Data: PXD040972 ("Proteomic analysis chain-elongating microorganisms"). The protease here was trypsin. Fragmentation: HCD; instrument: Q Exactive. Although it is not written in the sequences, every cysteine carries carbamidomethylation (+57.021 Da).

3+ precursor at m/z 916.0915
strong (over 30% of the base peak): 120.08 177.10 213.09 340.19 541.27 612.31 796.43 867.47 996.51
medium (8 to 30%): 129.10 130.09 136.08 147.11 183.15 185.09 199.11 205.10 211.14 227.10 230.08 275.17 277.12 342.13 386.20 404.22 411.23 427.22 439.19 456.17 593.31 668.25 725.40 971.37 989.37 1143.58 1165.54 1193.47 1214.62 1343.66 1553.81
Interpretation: GFPDPEN(deam)NYASPLEAFEAALAHEQK
P(correct): 45%
Not ruled out: GFPDPENN(deam)YASPLEAFEAALAHEQK 45%
Precursor neutral mass: 2745.253 Da
Annotated peaks, taking the likeliest candidate: 120.08 (Imm-F), 129.10 (y_1-H2O), 130.09 (y_1-NH3), 136.08 (Imm-Y), 147.11 (y_1), 177.10 (a_2), 183.15 (PL-CO internal), 185.09 (SP internal), 199.11 (PE-CO internal), 205.10 (b_2), 211.14 (PL internal), 213.09 (PD internal), 227.10 (PE internal), 230.08 (N(deam)N internal), 275.17 (y_2), 277.12 (FE internal), 340.19 (PLE internal), 342.13 (DPE internal), 386.20 (y_3-H2O), 404.22 (y_3), 427.22 (SPLE internal), 439.19 (PDPE internal), 456.17 (PEN(deam)N internal), 541.27 (y_4), 612.31 (y_5), 668.25 (PDPEN(deam)N internal), 725.40 (y_6), 796.43 (y_7), 867.47 (y_8), 996.51 (y_9), 1143.58 (y_10), 1165.54 (y_21^2), 1193.47 (b_11), 1214.62 (y_11), 1343.66 (y_12), 1553.81 (y_14)